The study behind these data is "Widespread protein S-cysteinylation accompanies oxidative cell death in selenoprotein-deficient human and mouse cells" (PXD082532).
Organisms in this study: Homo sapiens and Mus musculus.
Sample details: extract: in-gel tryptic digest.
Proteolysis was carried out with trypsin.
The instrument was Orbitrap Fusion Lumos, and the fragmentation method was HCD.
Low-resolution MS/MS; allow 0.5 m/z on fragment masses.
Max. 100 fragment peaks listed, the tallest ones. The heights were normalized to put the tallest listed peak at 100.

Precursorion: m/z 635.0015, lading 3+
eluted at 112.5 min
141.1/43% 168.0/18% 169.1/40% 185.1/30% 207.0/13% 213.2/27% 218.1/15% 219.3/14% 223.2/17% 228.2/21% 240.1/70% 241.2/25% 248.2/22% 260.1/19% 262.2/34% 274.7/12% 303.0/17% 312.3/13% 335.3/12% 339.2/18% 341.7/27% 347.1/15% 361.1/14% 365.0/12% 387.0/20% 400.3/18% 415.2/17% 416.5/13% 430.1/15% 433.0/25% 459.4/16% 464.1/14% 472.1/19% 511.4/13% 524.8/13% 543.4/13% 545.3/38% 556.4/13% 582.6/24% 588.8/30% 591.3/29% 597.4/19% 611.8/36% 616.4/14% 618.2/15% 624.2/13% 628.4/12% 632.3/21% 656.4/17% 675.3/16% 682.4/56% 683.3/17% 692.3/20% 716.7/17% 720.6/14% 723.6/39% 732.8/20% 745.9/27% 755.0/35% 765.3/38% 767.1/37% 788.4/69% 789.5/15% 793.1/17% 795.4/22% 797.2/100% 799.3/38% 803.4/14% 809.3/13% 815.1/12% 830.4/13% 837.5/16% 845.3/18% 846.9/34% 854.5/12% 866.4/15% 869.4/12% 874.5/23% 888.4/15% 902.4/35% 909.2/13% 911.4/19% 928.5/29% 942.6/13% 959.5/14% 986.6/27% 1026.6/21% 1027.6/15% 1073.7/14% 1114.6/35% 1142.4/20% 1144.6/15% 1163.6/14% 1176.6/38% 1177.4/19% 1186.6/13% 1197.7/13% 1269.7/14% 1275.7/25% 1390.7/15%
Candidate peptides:
  APAAFGLVSFLM[Oxidation]HAGLER	99%
Elemental formula: C87H135N23O23S
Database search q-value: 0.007
Fragment annotation:
- y6, 682.4
- y7(2+), 415.2
- y8, 942.6
- y10, 1176.6
- y10(2+), 588.8
- y11, 1275.7
- y13(2+), 723.6
- y14(2+), 797.2
- b2, 169.1
- b3, 240.1
- b7, 628.4
- y3-NH3, 400.3
- a2, 141.1
- y5 or y9(2+), 545.3
- y6 iso1, 683.3